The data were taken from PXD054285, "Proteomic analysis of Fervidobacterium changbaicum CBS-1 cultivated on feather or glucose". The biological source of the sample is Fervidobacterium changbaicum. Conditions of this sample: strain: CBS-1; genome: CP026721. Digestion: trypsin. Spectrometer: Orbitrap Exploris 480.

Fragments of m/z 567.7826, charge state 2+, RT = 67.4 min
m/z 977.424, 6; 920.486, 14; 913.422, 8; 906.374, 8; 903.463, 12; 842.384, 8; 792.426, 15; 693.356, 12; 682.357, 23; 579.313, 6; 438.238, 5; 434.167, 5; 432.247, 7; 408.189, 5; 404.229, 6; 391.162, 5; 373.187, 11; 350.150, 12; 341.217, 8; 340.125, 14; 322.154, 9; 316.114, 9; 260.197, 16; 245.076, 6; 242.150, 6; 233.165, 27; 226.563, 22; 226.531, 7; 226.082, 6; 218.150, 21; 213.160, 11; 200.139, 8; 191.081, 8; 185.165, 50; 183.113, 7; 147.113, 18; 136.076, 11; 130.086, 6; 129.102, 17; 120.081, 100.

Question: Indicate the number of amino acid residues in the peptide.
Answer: Residues: 9.

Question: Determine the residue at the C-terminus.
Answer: K (lysine).

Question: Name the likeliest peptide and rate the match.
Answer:
1) (-17.03)-QNNIPFQYK - 99%

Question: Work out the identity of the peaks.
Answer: 120.081 immonium F, 682.357 y5, 147.113 y1, 129.102 y1-H2O, 340.125 b3, 136.076 immonium Y, 373.187 int(PFQ), 130.086 y1-NH3, 226.082 b2, 438.238 y3

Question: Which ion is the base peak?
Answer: For m/z 120.081, the assignment is immonium F: the immonium ion of phenylalanine.

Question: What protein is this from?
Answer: M42 family peptidase (CBS1_04250, A0ABX5QRI4), residues 270 to 278.

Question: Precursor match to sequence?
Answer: Error +0.1 ppm vs. calculated m/z 567.7826.

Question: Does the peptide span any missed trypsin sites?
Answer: None present.